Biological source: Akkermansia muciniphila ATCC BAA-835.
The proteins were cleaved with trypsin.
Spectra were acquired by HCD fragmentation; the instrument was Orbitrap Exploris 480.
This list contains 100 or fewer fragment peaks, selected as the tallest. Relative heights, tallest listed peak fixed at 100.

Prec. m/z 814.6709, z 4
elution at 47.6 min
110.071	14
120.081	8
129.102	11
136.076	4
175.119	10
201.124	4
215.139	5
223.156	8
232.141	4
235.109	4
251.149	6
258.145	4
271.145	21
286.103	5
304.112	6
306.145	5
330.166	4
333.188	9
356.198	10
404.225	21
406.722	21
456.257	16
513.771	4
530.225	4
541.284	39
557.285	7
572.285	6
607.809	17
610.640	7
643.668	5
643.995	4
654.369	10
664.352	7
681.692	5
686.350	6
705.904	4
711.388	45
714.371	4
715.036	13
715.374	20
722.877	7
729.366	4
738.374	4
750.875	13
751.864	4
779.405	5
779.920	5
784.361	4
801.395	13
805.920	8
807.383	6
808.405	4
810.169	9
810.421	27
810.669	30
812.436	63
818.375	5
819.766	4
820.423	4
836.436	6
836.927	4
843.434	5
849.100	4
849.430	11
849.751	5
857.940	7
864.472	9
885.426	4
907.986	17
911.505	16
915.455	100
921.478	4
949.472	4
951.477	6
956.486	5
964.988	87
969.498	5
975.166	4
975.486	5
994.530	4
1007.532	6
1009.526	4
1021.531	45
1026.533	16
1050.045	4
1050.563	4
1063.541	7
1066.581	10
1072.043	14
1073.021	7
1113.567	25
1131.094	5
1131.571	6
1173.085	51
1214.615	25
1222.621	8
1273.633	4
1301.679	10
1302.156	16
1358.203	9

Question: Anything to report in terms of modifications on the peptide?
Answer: No.

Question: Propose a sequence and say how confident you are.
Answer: SAAESSRELRNAVETLDVITSDVTGIHATGR, probability 99%

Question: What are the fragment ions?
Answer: b17^2+ 915.455, b18^2+ 964.988, y8 812.436, b22^2+ 1173.085, b19^2+ 1021.531, y7 711.388, y5 541.284, precursor-NH3^4+ isotope 810.669, precursor-NH3^4+ 810.421, y12 1214.615, y11 1113.567, y4 404.225, y8^2+ 406.722, y5^2+ 271.145, b20^3+ isotope 715.374, y12^2+ 607.809, y9^2+ 456.257, y10 1026.533, y9 911.505, immonium H 110.071, b20^2+ 1072.043, b20^3+ 715.036, b15^2+ 801.395, b14^2+ 750.875, b16-NH3^2+ 849.430, y7^2+ 356.198, y6 654.369, y1 175.119, b26^2+ 1358.203, y3 333.188, precursor-H2O^4+ 810.169, b23^2+ 1222.621, IH-CO internal 223.156, b20-NH3^2+ 1063.541, b16^2+ 857.940, b17^3+ 610.640, y11^2+ 557.285, y13^2+ 664.352, b27^3+ 951.477, IH internal 251.149, b13^2+ 686.350, ESS internal 304.112, ESS-H2O internal 286.103, TL internal 215.139, b18^3+ 643.668, y10^2+ 513.771, y28^3+ 1009.526, VT internal 201.124, VTG internal 258.145, y2 232.141, VET internal 330.166, b28^3+ 975.166, b24^3+ 849.100